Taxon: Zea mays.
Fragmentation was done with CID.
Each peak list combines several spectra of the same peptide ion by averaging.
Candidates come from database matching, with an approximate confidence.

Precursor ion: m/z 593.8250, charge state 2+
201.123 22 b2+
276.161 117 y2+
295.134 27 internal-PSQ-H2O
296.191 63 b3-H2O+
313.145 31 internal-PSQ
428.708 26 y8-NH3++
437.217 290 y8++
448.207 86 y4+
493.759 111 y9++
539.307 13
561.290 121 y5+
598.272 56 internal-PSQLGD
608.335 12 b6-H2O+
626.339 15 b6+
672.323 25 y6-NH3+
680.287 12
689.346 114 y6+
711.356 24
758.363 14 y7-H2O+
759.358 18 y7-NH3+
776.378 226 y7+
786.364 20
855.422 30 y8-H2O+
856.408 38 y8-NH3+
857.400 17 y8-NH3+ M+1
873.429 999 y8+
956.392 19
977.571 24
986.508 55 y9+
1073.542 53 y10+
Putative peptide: LSLPSQLGDTR
ID confidence: 0.99
Also possible: -
Chemical formula: C50H87N15O18; Monoisotopic mass: 1185.6354 Da; Intensity explained: 96%; Residues whose order the peaks leave open: G8-D9, T10-R11